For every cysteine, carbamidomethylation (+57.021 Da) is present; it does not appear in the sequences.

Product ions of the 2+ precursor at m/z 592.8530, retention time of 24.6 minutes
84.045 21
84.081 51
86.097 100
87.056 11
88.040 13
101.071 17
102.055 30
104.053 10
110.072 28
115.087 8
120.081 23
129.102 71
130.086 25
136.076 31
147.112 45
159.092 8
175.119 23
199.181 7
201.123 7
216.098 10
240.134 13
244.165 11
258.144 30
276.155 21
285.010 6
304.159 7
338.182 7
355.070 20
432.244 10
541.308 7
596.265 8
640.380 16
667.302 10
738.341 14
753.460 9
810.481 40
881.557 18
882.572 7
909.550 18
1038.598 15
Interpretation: GRDIVVLGVEK (prob. 0.99)
Formula: C52H93N15O16
Calculated mass: 1183.6925 Da
Error: -0.9 ppm
Intensity explained: 65%
Backbone bonds with an ion: 6 of 10
From protein: Proteasome subunit alpha type-7 (PSMA7, O14818)
Protein's organism: Homo sapiens
Order not fixed by the main ion series: G1-V5
Labelled peaks:
84.045 21 E-H2O immonium
84.081 51 K-NH3 immonium
86.097 100 L/I immonium
87.056 11 none
88.040 13 D immonium
101.071 17 none
102.055 30 E immonium
104.053 10 none
110.072 28 none
115.087 8 none
120.081 23 none
129.102 71 y1-H2O
130.086 25 y1-NH3
136.076 31 none
147.112 45 y1
159.092 8 none
175.119 23 none
199.181 7 none
201.123 7 none
216.098 10 none
240.134 13 none
244.165 11 none
258.144 30 y2-H2O
276.155 21 y2
285.010 6 none
304.159 7 none
338.182 7 none
355.070 20 none
432.244 10 y4
541.308 7 b5
596.265 8 none
640.380 16 b6
667.302 10 none
738.341 14 none
753.460 9 b7
810.481 40 b8
881.557 18 a9
882.572 7 none
909.550 18 b9
1038.598 15 b10

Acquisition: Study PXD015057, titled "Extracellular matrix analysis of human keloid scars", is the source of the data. Taxonomy: Homo sapiens. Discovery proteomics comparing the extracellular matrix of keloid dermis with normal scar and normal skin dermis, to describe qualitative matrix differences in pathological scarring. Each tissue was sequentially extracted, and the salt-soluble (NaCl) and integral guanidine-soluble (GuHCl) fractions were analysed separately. Experimental condition: material: dermis (de-epithelialized skin); extract: 0.5 M sodium chloride (loosely bound ECM fraction). The sample was digested using trypsin. Mass spectrometer used: Q Exactive.